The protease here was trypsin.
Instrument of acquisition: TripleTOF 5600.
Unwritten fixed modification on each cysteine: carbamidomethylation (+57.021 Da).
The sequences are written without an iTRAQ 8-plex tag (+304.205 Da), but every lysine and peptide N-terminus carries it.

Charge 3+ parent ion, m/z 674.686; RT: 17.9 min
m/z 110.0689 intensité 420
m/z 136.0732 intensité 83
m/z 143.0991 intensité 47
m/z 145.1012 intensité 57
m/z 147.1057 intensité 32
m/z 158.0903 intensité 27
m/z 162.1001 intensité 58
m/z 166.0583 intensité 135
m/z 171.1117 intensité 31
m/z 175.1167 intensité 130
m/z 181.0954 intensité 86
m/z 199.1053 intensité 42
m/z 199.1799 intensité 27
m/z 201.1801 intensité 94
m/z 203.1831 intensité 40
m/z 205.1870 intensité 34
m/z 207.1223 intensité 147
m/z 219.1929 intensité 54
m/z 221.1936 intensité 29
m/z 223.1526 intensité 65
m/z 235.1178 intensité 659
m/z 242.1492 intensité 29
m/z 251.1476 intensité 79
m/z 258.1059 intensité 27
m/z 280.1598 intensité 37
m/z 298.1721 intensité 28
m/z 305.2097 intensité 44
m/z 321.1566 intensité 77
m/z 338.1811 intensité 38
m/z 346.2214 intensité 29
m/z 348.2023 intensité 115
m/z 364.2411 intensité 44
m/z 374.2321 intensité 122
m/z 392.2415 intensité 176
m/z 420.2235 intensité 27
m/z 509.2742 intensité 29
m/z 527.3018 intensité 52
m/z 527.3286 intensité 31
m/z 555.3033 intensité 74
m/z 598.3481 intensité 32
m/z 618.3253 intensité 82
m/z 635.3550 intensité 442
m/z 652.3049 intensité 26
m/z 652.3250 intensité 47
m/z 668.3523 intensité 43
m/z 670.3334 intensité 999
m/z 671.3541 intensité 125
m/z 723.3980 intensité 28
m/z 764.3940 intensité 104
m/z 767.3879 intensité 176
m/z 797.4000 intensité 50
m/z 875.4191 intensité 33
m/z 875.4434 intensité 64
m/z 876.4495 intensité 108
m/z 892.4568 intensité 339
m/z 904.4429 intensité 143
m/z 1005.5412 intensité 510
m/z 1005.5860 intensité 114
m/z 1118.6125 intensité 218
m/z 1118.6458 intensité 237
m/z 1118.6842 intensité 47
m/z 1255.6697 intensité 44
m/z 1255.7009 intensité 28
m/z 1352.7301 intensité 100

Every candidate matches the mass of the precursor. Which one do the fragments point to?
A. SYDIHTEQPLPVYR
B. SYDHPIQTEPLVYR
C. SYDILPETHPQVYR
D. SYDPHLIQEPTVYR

SYDPHLIQEPTVYR, choice D.

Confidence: 0.99
Peak identities:
ion	m/z
b3+	670.3334
PH internal	235.1178
y8+	1005.5412
y5+	635.3550
H immonium	110.0689
y7+	892.4568
y9+	1118.6125
b1+	392.2415
b4+	767.3879
PH-CO internal	207.1223
b5+	904.4429
y1+	175.1167
PHL internal	348.2023
a5+	876.4495
y6+	764.3940
y11+	1352.7301
PT-H2O internal	181.0954
Y immonium	136.0732
y5-NH3+	618.3253
HL internal	251.1476
y2-NH3+	321.1566
b2+	555.3033
HL-CO internal	223.1526
b3-H2O+	652.3250
y10+	1255.6697
cleaved tag	305.2097
y11-NH3++	668.3523
PT internal	199.1053
y2+	338.1811
y7-NH3+	875.4191
PT-CO internal	171.1117
b6++	509.2742
IQ internal	242.1492
y1-NH3+	158.0903
QE internal	258.1059
y3-NH3+	420.2235